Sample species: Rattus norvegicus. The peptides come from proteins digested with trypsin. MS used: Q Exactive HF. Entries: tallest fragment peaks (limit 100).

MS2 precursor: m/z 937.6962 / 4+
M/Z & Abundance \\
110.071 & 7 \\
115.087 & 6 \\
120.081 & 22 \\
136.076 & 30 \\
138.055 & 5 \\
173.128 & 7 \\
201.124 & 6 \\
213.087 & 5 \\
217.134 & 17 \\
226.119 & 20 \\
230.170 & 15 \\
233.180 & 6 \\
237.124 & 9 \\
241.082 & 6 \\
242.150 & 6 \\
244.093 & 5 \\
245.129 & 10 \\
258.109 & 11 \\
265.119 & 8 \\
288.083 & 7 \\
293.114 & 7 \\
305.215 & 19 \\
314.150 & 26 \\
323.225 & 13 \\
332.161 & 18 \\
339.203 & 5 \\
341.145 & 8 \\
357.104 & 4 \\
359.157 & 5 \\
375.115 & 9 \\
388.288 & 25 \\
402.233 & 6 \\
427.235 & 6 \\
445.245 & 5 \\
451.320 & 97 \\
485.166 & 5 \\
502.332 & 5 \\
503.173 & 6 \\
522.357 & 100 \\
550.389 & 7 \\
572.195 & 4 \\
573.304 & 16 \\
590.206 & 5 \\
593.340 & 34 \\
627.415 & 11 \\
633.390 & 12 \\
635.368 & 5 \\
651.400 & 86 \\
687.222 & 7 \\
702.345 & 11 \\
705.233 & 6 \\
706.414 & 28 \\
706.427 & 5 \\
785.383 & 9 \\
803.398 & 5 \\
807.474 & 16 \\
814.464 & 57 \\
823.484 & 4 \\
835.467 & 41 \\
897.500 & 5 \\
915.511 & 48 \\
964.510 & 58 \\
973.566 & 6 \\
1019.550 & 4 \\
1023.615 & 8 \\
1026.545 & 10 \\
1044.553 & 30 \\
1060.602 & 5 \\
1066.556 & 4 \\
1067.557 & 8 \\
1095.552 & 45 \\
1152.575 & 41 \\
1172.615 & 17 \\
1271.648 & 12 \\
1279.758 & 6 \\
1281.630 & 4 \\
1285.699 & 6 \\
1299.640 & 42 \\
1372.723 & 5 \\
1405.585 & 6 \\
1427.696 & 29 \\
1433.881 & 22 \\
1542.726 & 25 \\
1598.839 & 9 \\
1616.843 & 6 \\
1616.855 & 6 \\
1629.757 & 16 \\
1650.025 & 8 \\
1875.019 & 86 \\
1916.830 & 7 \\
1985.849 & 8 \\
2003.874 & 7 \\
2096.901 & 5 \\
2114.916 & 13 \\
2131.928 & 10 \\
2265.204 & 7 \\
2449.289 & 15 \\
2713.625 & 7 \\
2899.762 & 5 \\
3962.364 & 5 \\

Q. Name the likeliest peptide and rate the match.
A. C[+57.0215]K[+304.2071]LEEMGFQDSDGDSQPFSLQETYEAK[+304.2071], near certain

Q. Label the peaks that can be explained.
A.
y1: 451.320
y2: 522.357
y3: 651.400
y4: 814.464
y5: 915.511
y6: 1044.553
y7: 1172.615
y8: 1285.699
y9: 1372.723
y11: 1616.843
b2: 593.340
b3: 706.427
b4: 835.467
b5: 964.510
b6: 1095.552
b7: 1152.575
b8: 1299.640
b9: 1427.696
b10: 1542.726
b11: 1629.757
b14: 1916.830
b15: 2003.874
b16: 2131.928
y3-18: 633.390
y5-18: 897.500
y6-18: 1026.545
y11-18: 1598.839
b8-18: 1281.630
b15-18: 1985.849
b16-17: 2114.916
a4: 807.474
a6: 1067.557
a8: 1271.648
int SL-28: 173.128
int SL: 201.124
int PF-28: 217.134
int QP: 226.119
int TY-28: 237.124
int LQ: 242.150
int QD: 244.093
int PF: 245.129
int QE: 258.109
int TY: 265.119
int DGD: 288.083
int YE: 293.114
int PFS-18: 314.150
int PFS: 332.161
int QET-18: 341.145
int QET: 359.157
int DSDG: 375.115
int PFSL: 445.245
int PFSLQ: 573.304
int PFSLQE: 702.345
imm. F: 120.081
imm. Y: 136.076
cleaved tag: 305.215